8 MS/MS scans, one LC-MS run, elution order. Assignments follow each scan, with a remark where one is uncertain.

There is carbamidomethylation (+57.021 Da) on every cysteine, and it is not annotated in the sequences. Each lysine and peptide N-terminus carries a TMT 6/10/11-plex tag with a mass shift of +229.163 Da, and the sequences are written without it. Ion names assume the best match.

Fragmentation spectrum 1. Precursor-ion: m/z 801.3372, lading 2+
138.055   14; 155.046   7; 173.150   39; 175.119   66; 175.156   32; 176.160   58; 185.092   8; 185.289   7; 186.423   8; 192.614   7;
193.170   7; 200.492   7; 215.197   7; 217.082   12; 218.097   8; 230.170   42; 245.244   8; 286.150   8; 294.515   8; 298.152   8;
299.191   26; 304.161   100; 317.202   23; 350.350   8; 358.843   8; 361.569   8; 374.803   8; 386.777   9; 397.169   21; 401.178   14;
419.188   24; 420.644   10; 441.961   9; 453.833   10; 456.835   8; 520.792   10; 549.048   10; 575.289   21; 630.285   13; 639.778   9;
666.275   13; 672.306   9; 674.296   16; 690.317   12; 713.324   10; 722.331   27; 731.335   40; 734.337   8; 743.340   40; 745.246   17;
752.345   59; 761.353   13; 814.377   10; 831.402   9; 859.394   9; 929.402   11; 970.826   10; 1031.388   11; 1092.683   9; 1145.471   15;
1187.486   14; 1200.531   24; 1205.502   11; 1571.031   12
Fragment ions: y_1 = 175.119; y_2 = 304.161; y_3 = 419.188; y_4 = 575.289; y_5 = 690.317; y_10 = 1205.502; b_1 = 397.169; y_2-H2O = 286.150; y_3-H2O = 401.178; y_5-H2O = 672.306; y_10-H2O = 1187.486; b_6-H3PO4 = 814.377; b_7-H3PO4 = 929.402; b_9-H3PO4 = 1200.531; prec-H3PO4++ = 752.345; intact tag = 230.170
Top hit: S[Phospho]PSSEDDRDER
Assignment confidence: very likely, 90%
Could also be: -

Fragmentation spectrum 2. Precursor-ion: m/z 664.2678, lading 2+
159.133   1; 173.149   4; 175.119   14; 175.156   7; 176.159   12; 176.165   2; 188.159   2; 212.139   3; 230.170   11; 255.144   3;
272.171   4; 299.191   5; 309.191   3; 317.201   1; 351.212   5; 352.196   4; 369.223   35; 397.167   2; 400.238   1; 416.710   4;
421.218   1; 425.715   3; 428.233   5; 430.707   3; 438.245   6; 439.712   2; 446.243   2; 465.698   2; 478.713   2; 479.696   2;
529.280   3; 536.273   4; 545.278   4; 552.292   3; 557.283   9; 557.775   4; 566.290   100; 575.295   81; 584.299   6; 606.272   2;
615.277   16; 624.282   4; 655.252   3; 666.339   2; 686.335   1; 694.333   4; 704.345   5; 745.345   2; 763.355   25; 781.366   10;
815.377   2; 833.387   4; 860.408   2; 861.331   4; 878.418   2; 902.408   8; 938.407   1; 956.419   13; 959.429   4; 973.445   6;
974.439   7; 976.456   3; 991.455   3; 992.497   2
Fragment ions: y_1 = 175.119; y_2 = 272.171; y_3 = 369.223; b_1 = 397.167; b_3 = 655.252; y_2-NH3 = 255.144; y_3-H2O = 351.212; y_3-NH3 = 352.196; y_4-H3PO4 = 438.245; y_6-H3PO4 = 704.345; y_7-H3PO4 = 833.387; b_2-H3PO4 = 428.233; b_4-H3PO4 = 694.333; b_5-H3PO4 = 861.331; b_6-H3PO4++ = 479.696; prec-H3PO4++ = 615.277; intact tag = 230.170
Top hit: S[Phospho]EEHS[Phospho]PPR
Assignment confidence: near certain, 99%
Could also be: -

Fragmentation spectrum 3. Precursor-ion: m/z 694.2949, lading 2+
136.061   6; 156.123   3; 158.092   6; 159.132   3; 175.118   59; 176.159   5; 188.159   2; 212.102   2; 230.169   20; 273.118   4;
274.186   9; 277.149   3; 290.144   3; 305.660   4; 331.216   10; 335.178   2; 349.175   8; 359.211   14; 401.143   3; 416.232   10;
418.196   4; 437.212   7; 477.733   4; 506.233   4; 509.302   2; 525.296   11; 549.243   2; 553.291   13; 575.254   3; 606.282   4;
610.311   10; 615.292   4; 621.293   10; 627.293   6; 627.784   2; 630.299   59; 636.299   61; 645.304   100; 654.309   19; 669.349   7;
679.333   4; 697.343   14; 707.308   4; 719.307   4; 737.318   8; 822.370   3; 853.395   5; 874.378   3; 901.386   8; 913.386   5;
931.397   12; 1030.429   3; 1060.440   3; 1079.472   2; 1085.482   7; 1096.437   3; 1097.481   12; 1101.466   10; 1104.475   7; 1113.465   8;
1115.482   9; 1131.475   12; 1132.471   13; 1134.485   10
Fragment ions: y_1 = 175.118; y_2 = 290.144; y_3 = 437.212; b_1 = 359.211; b_2 = 416.232; b_3 = 553.291; b_4 = 610.311; b_5 = 697.343; b_5++ = 349.175; y_1-NH3 = 158.092; y_2-NH3 = 273.118; y_4-H3PO4 = 506.233; y_7-H3PO4 = 737.318; y_8-H3PO4 = 874.378; y_9-H3PO4 = 931.397; b_5-H2O = 679.333; b_7-H3PO4 = 853.395; b_9-H3PO4 = 1115.482; a_1 = 331.216; a_3 = 525.296; a_5 = 669.349; prec-H3PO4++ = 645.304; intact tag = 230.169
Top hit: EGHGSSS[Phospho]FDR
Assignment confidence: very likely, 90%
Could also be: EGHGSS[Phospho]SFDR [long shot, 10%]
Too few site-determining ions to place the modification firmly.

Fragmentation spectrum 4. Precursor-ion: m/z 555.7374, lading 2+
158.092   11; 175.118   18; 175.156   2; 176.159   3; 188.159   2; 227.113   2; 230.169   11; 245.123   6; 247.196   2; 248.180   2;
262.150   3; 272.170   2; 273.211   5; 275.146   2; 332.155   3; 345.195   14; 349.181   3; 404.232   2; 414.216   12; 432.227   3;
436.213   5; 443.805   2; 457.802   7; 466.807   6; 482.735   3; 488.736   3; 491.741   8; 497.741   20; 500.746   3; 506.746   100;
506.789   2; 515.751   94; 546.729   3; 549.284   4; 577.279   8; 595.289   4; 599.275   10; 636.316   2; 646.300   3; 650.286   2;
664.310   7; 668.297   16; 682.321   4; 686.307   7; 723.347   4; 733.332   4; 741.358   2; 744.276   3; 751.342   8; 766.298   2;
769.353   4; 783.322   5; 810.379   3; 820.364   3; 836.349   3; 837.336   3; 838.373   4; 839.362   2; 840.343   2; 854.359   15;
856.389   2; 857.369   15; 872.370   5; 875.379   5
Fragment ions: y_1 = 175.118; y_2 = 262.150; y_3 = 349.181; y_4 = 436.213; y_5 = 599.275; b_1 = 345.195; y_1-NH3 = 158.092; y_2-NH3 = 245.123; y_3-NH3 = 332.155; y_6-H3PO4 = 668.297; b_2-H3PO4 = 414.216; b_3-H3PO4 = 577.279; b_4-H3PO4 = 664.310; b_4-H2O = 744.276; b_5-H3PO4 = 751.342; b_6-H3PO4 = 838.373; prec-H3PO4++ = 506.746; prec-H2O++ = 546.729; intact tag = 230.169
Top hit: DS[Phospho]YSSSR
Assignment confidence: near certain, 98%
Could also be: -

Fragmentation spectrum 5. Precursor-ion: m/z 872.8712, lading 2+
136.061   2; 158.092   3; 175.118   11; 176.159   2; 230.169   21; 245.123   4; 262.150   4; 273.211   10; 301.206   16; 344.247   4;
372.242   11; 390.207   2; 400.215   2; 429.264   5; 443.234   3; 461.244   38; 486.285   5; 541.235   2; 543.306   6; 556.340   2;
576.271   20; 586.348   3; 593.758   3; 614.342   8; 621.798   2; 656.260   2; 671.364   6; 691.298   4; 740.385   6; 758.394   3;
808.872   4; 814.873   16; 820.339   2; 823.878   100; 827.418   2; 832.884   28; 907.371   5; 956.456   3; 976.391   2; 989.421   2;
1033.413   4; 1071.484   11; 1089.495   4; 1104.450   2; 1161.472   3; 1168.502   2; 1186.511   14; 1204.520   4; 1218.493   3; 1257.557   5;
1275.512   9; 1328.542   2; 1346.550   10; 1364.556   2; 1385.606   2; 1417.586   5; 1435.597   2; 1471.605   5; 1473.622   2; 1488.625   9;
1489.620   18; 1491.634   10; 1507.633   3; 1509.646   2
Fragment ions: y_1 = 175.118; y_2 = 262.150; y_3 = 390.207; y_4 = 461.244; y_5 = 576.271; y_6 = 691.298; y_7 = 820.339; y_8 = 907.371; b_1 = 301.206; b_2 = 372.242; b_3 = 429.264; b_4 = 486.285; b_5 = 543.306; b_6 = 614.342; b_7 = 671.364; y_1-NH3 = 158.092; y_2-NH3 = 245.123; y_4-H2O = 443.234; y_9-H3PO4 = 976.391; y_10-H3PO4 = 1033.413; y_11-H3PO4 = 1104.450; y_12-H3PO4 = 1161.472; y_13-H3PO4 = 1218.493; y_14-H3PO4 = 1275.512; y_15-H3PO4 = 1346.550; b_8-H3PO4 = 740.385; b_9-H3PO4 = 827.418; b_10-H3PO4 = 956.456; b_11-H3PO4 = 1071.484; b_12-H3PO4 = 1186.511; b_13-H3PO4 = 1257.557; b_14-H3PO4 = 1385.606; a_1 = 273.211; a_2 = 344.247; a_6 = 586.348; prec-H3PO4++ = 823.878; intact tag = 230.169
Top hit: AAGGGAGS[Phospho]SEDDAQSR
Assignment confidence: very likely, 85%
Could also be: AAGGGAGSS[Phospho]EDDAQSR [long shot, 15%]
Too few site-determining ions to place the modification firmly.

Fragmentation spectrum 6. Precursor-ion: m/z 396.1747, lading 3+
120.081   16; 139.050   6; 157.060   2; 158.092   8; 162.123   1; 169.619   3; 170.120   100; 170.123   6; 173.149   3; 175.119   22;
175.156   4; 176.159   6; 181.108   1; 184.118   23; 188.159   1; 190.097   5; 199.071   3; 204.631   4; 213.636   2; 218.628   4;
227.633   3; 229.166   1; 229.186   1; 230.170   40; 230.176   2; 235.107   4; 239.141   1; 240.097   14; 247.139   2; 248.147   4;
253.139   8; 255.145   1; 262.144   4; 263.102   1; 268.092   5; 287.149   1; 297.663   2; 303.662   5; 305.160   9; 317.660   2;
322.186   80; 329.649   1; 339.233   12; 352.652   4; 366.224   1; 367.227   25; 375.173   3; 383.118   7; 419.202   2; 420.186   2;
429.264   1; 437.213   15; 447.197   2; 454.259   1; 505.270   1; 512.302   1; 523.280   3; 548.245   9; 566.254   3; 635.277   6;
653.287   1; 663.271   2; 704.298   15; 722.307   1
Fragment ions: y_1 = 175.119; y_2 = 322.186; y_3 = 437.213; y_4 = 566.254; b_1 = 367.227; b_1++ = 184.118; b_2 = 454.259; b_2++ = 227.633; y_1-NH3 = 158.092; y_2-NH3 = 305.160; y_3-H2O = 419.202; y_3-NH3 = 420.186; y_4-H2O = 548.245; y_5-H3PO4 = 635.277; y_6-H3PO4 = 722.307; b_2-H2O++ = 218.628; b_3-H3PO4 = 523.280; b_3-H3PO4++ = 262.144; a_1 = 339.233; internal-DF-CO = 235.107; internal-DF = 263.102; F immonium = 120.081; intact tag = 230.170
Top hit: HSS[Phospho]EDFR
Assignment confidence: likely, 75%
Could also be: HS[Phospho]SEDFR [long shot, 25%]
Too few site-determining ions to place the modification firmly.

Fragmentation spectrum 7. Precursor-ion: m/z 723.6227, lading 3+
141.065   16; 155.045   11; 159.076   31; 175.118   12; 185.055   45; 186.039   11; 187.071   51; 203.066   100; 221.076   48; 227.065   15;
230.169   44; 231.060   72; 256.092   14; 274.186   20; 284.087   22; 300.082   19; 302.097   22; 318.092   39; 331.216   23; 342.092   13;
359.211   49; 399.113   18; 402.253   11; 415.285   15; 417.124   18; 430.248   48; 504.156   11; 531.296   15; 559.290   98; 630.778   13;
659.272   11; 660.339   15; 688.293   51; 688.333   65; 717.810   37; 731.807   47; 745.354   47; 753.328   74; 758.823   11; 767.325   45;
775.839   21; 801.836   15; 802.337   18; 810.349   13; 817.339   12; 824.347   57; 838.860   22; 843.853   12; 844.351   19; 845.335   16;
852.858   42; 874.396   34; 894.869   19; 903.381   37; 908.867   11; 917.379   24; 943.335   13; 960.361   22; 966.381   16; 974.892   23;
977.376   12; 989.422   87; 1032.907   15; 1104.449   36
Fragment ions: y_2 = 221.076; b_1 = 359.211; b_2 = 430.248; b_3 = 559.290; b_4 = 688.333; b_5 = 745.354; b_6 = 874.396; b_7 = 989.422; b_8 = 1104.449; b_9++ = 630.778; b_10++ = 688.293; b_11++ = 731.807; b_12++ = 767.325; b_13++ = 824.347; b_14++ = 852.858; b_15++ = 917.379; b_16++ = 974.892; y_2-H2O = 203.066; y_3-H2O = 318.092; y_5-H2O = 504.156; b_14-H2O++ = 843.853; b_14-NH3++ = 844.351; b_15-NH3++ = 908.867; b_16-NH3++ = 966.381; a_1 = 331.216; a_2 = 402.253; a_3 = 531.296; a_4 = 660.339; internal-SA-H2O = 141.065; internal-SA = 159.076; internal-EG = 187.071; internal-DD = 231.060; internal-GED-H2O = 284.087; internal-GED = 302.097; internal-GEDD = 417.124; intact tag = 230.169
Top hit: EAEEGEDDRDSANGEDDS
Assignment confidence: near certain, 99%
Could also be: -

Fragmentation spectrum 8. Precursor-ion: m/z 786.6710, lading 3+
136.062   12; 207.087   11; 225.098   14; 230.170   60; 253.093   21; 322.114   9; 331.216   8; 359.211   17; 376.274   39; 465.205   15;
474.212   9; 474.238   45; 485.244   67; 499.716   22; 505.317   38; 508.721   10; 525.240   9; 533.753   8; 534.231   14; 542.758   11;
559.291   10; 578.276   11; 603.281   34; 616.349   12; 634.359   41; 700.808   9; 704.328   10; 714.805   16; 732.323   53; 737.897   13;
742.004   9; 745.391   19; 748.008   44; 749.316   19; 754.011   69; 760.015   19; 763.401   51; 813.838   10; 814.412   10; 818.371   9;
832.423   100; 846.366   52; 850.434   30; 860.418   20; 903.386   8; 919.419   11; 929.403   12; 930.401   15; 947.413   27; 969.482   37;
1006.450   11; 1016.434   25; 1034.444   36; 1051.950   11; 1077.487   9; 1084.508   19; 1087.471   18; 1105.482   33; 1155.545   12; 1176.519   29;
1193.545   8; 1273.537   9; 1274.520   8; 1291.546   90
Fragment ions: y_1 = 376.274; y_2 = 505.317; y_3 = 634.359; y_4 = 763.401; y_5 = 930.401; y_6++ = 534.231; y_12++ = 813.838; b_1 = 359.211; b_2 = 474.238; b_3 = 603.281; b_4 = 732.323; b_5 = 846.366; b_6 = 947.413; b_7 = 1034.444; b_8 = 1105.482; b_9 = 1176.519; b_10 = 1291.546; b_11++ = 714.805; y_3-H2O = 616.349; y_4-H2O = 745.391; y_5-H3PO4 = 832.423; y_6-H3PO4 = 969.482; y_6-H3PO4++ = 485.244; y_7-H3PO4 = 1084.508; y_7-H3PO4++ = 542.758; y_8-H3PO4 = 1155.545; y_8-H3PO4++ = 578.276; b_6-H2O = 929.403; b_7-H2O = 1016.434; b_8-H2O = 1087.471; b_10-H2O = 1273.537; b_10-NH3 = 1274.520; b_12-H3PO4++ = 749.316; a_1 = 331.216; a_4 = 704.328; a_5 = 818.371; a_6 = 919.419; a_7 = 1006.450; a_8 = 1077.487; prec-H3PO4+++ = 754.011; internal-DH-CO = 225.098; internal-DH = 253.093; intact tag = 230.170
Top hit: EDEENTSAADHS[Phospho]EEEK
Assignment confidence: near certain, 99%
Could also be: -

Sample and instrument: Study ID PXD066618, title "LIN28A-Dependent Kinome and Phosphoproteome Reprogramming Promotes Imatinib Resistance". The material is from Homo sapiens. Recorded for this sample: material: cells; medium: IMDM with GlutaMAX and 10% fetal bovine serum; extract: pSer/pThr phosphopeptides (Ti4+-IMAC). The sample was digested using trypsin. Fragment spectra were generated by HCD and measured on Q Exactive Plus.